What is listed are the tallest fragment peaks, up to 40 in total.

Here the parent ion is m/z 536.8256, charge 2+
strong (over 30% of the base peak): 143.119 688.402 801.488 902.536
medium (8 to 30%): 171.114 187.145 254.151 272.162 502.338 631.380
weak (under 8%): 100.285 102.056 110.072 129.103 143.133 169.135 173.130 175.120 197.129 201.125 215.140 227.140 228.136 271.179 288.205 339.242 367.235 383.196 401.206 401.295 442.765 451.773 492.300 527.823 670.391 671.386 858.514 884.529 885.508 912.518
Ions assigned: y6 688.402 | y8 902.536 | a2 143.119 | y7 801.488 | TL-CO internal 187.145 | b2 171.114 | b3 272.162 | b3-H2O 254.151 | y4 502.338 | y5 631.380 | TL internal 215.140 | y1 175.120 | y9-H2O++ 492.300 | precursor-H2O++ 527.823 | b4-H2O 367.235 | y6-H2O 670.391 | y8-H2O++ 442.765 | y2 288.205 | TLGE internal 401.206 | y8-H2O 884.529 | VT internal 201.125 | TL-H2O internal 197.129 | y2-NH3 271.179 | y8++ 451.773 | imm(E) 102.056 | y8-NH3 885.508 | VT-CO internal 173.130
Ranked matches:
  AVTLGETIIR | 99%
Formula: C47H85N13O15; Error: +7.3 ppm; Share of listed intensity explained: 94%; Backbone bonds with an ion: 7 of 9; Taxon: Acididesulfobacillus acetoxydans; Precursor neutral mass: 1071.637 Da; Order taken from the database: A1-V2, T7-I8

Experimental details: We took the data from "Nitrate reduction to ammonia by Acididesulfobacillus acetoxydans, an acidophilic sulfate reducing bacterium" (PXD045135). Sample source (organism): Acididesulfobacillus acetoxydans. Sample details: strain: DSM 29876; material: cells; medium: anoxic basal medium with glycerol and yeast extract; time: mid-exponential phase; treatment: nitrate as electron acceptor (20 mM nitrate). Enzymatic digestion was performed using trypsin. Data were collected with HCD fragmentation on Orbitrap Exploris 480.